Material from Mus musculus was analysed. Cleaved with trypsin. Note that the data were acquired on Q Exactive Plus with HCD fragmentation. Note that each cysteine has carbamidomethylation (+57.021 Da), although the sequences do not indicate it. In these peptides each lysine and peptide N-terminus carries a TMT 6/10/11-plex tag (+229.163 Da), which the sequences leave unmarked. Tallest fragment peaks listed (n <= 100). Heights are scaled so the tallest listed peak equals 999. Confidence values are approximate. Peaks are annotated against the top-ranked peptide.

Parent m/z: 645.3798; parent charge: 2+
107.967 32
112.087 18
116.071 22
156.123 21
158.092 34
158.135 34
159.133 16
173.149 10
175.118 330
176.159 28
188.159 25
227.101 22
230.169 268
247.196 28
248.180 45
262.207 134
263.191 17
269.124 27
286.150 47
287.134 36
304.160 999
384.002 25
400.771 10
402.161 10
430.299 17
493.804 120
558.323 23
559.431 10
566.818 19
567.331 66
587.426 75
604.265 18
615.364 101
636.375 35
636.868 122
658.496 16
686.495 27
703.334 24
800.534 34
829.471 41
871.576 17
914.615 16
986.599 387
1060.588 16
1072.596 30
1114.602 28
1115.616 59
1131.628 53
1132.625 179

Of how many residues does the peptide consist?
7 residues long.

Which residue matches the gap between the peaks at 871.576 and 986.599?
The difference is 115.023, which corresponds to aspartate (D), residue mass 115.027.

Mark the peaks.
175.118: y1+ +R; 304.160: y2+ +E; 604.265: y5+ +NAD; 703.334: y6+ +V; 587.426: b1+ +K; 686.495: b2+ +V; 800.534: b3+ +N; 871.576: b4+ +A; 986.599: b5+ +D; 493.804: b5++; 558.323: b6++ +E; 158.092: y1-NH3+; 286.150: y2-H2O+; 287.134: y2-NH3+; 402.161: y3-NH3+; 559.431: a1+; 658.496: a2+; 636.375: precursor-H2O++; 636.868: precursor-NH3++; 112.087: Imm-R-NH3; 230.169: intact tag

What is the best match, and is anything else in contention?
KVNADER (99%)